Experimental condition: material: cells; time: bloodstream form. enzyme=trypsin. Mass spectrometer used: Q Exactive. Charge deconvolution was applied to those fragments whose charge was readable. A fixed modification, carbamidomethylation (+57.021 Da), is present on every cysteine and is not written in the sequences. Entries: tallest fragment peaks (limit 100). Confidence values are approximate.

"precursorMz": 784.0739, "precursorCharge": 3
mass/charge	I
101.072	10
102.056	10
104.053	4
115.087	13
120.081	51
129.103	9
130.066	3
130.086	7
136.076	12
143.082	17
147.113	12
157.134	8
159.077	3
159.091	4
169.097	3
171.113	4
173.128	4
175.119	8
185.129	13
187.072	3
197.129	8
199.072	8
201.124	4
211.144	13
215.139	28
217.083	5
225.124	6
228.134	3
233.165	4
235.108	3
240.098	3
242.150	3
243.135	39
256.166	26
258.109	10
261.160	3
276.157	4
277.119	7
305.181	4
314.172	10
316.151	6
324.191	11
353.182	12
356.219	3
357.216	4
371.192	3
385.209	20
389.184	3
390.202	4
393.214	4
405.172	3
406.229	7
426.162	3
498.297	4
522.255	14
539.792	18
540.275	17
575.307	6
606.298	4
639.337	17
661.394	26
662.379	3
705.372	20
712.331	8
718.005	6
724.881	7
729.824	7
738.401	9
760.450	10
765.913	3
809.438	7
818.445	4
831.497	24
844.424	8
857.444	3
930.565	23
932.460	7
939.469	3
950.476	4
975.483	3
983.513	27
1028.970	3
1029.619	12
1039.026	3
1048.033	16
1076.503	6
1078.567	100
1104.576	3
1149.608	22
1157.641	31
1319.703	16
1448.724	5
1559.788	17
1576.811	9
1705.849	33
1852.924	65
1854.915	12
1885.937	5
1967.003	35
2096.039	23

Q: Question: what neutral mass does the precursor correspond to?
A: 2349.200 Da, obtained as 3 × (m/z − 1.00728).

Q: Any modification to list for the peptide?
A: None.

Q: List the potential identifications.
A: AALELFEQEGLAPYLSRWEK (high, 99%)

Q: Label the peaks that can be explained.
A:
immonium Q	101.072
immonium E	102.056
a2	115.087
immonium F	120.081
y1-H2O	129.103
y2-NH3 2+	130.066
y1-NH3	130.086
immonium Y	136.076
b2	143.082
y1	147.113
internal-AL-CO	157.134
internal-EG-CO	159.077
immonium W	159.091
internal-AP	169.097
internal-GL	171.113
internal-LS-CO	173.128
internal-AL	185.129
internal-EG	187.072
internal-LS	201.124
internal-LE-CO	215.139
internal-LE-H2O	225.124
internal-LF-CO	233.165
internal-EQ-H2O	240.098
internal-GLA	242.150
internal-LE	243.135
b3	256.166
internal-EQ	258.109
internal-LF	261.160
y2	276.157
internal-FE	277.119
internal-ALE	314.172
y5 2+	353.182
internal-LEL	356.219
a4	357.216
internal-EGLA	371.192
b4	385.209
internal-ELF	390.202
b5	498.297
y8 2+	539.792
y9 2+	575.307
y5	705.372
y12 2+	724.881
y6	818.445
y14-H2O 2+	844.424
y16 2+	983.513
y17-H2O 2+	1039.026
y17 2+	1048.033
y8	1078.567
y18 2+	1104.576
y9	1149.608
y11	1319.703
y13-NH3	1559.788
y13	1576.811
y14	1705.849
y15	1852.924

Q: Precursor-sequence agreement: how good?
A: That is an error of -0.3 ppm, since the calculated m/z is 784.0741.

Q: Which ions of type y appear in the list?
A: y1, y2, y5, y6, y8, y9, y11, y12, y13, y14, y15, y16, y17 and y18.